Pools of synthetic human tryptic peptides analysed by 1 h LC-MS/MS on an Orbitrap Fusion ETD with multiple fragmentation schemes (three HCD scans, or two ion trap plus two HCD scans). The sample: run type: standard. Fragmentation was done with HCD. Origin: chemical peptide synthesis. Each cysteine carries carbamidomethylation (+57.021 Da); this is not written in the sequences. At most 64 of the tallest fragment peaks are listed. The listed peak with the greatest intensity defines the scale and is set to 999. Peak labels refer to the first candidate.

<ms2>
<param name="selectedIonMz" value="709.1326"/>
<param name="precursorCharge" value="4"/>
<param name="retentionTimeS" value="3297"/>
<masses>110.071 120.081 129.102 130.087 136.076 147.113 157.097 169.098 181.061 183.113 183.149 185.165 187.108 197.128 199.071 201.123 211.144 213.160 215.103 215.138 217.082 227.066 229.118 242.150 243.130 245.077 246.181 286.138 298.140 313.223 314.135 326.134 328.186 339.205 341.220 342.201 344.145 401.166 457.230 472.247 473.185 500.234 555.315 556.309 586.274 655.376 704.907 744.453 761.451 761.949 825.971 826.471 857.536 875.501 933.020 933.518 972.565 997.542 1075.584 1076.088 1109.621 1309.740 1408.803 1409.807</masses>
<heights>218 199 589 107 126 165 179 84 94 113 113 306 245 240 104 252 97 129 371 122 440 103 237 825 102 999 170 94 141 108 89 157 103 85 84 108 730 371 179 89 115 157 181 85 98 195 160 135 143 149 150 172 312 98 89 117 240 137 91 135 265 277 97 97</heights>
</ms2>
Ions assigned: b3 at 242.150 | internal-VDE at 344.145 | y1-H2O at 129.102 | internal-DEVG at 401.166 | y7 at 857.536 | y11 at 1309.740 | y9 at 1109.621 | y8 at 972.565 | imm H at 110.071 | y11(2+) at 655.376 | y9(2+) at 555.315 | internal-LVDE at 457.230 | y14(2+) iso1 at 826.471 | y2 at 246.181 | y1 at 147.113 | y12(2+) at 704.907 | internal-VDE-H2O at 326.134 | y14(2+) at 825.971 | y13(2+) iso1 at 761.949 | y13(2+) at 761.451 | y17(2+) at 997.542 | y19(2+) iso1 at 1076.088 | y6 at 744.453 | y16(2+) iso1 at 933.518 | internal-EDVE at 473.185 | internal-VEL at 342.201 | a4 at 313.223 | y1-NH3 at 130.087 | internal-LVD at 328.186 | y15(2+) at 875.501 | y12 iso1 at 1409.807 | y12 at 1408.803 | internal-EVG at 286.138 | y19(2+) at 1075.584 | y16(2+) at 933.020 | b4 at 341.220
Candidate: GALVDEVGVEDVELVSLHDLGRWVVK
P(correct): 99%
Error: -0.3 ppm | Intensity explained: 58% | Measured neutral mass: 2832.501 Da